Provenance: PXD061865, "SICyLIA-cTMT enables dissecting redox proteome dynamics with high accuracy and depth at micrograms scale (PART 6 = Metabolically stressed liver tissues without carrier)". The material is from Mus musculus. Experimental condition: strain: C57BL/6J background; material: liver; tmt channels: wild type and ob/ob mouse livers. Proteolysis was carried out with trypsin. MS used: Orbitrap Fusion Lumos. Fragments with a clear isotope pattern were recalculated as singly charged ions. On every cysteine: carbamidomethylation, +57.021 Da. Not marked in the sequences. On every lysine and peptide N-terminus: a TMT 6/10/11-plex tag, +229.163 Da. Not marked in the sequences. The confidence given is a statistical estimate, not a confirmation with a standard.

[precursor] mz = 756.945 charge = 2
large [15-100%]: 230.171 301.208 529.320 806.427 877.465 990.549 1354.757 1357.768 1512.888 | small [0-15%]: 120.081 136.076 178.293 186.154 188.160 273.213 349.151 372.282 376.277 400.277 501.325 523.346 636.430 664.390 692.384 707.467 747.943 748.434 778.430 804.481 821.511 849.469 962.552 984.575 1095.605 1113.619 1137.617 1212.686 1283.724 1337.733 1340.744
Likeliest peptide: AVEYNALFK
Conf.: confident, 99%
PTMs: only the fixed ones; Intensity explained: 85%; Source protein: AP-1 complex subunit gamma-1 (Ap1g1, P22892); Position in protein: 563-571; Measured neutral mass: 1511.875 Da; Order taken from the database: none
Interpreted peaks: imm F 120.081; imm Y 136.076; tag ion 230.171; a1 273.213; b1 301.208; internal-YNA 349.151; a2 372.282; y1 376.277; b2 400.277; a3 501.325; y2 523.346; b3 529.320; y3 636.430; a4 664.390; b4 692.384; y4 707.467; parent-H2O++ 747.943; parent-NH3++ 748.434; a5 778.430; y5-NH3 804.481; b5 806.427; y5 821.511; a6 849.469; b6 877.465; a7 962.552; y6 984.575; b7 990.549; y7-H2O 1095.605; y7 1113.619; b8 1137.617; y8 1212.686; parent 1512.888